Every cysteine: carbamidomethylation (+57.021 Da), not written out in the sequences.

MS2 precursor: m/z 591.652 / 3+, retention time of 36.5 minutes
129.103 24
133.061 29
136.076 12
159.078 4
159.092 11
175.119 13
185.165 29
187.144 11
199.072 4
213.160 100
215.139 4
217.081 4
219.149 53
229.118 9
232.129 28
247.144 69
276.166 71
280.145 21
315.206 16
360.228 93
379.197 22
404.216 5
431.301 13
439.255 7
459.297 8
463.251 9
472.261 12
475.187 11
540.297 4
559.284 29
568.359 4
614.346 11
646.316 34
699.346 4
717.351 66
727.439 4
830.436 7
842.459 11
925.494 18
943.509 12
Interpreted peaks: 175.119 is y1, 276.166 is y2, 280.145 is y5++, 404.216 is b4, 439.255 is int(PLLD), 463.251 is b9-H2O++, 472.261 is b9++, 559.284 is y5, 614.346 is b6, 646.316 is y6, 699.346 is y7-H2O, 717.351 is y7, 727.439 is b7, 830.436 is y8, 842.459 is b8, 925.494 is b9-H2O, 943.509 is b9
Rank 1: SSKTPLLDTIASPADTR (0.99)
Modified residues: none
Elemental formula: C75H129N21O28
Theoretical neutral mass: 1771.9316 Da
Intensity explained: 37%
Cleavages seen: 10 of 16
Source protein: 1-deoxy-D-xylulose-5-phosphate synthase (dxs, B8GXC4)
Position in protein: 2-18
Species: Caulobacter vibrioides
Order not shown by the fragments: S1-T4, P5-L6, P13-D15

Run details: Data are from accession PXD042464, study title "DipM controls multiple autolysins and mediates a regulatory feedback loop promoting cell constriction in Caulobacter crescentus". Species of origin: Caulobacter vibrioides. Sample details: strain: NA1000 derivative; material: cells; extract: anti-FLAG co-immunoprecipitation after formaldehyde crosslinking. Proteins were cut into peptides with trypsin. Mass spectrometer Q Exactive Plus, fragmentation HCD.